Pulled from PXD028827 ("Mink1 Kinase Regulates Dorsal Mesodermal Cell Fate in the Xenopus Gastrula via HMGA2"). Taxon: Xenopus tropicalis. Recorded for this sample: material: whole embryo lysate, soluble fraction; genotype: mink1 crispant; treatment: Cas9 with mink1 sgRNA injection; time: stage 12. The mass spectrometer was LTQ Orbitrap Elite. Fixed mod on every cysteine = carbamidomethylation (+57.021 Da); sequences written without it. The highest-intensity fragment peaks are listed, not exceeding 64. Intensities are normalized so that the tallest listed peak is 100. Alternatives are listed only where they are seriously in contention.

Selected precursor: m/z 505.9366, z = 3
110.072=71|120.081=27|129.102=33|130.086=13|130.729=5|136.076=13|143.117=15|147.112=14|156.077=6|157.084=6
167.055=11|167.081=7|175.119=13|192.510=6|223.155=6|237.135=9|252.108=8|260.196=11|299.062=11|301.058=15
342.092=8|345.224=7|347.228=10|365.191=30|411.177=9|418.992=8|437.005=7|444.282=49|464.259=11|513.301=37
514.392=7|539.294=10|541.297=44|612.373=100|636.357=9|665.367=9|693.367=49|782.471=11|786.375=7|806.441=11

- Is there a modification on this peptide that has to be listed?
  Yes, it has phosphorylation on S10.

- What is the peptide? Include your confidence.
  LNHVTAGLVS(+79.97)PSLK, almost certain

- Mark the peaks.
  - 110.072: imm. H
- 129.102: y1-H2O
- 130.086: y1-NH3
- 147.112: y1
- 237.135: int(HV)
- 252.108: int(NH)
- 260.196: y2
- 347.228: y3
- 365.191: b3
- 444.282: y4
- 464.259: b4
- 513.301: y5-H3PO4
- 612.373: y6-H3PO4
- 665.367: a7
- 693.367: b7
- 782.471: y8-H3PO4
- 806.441: b8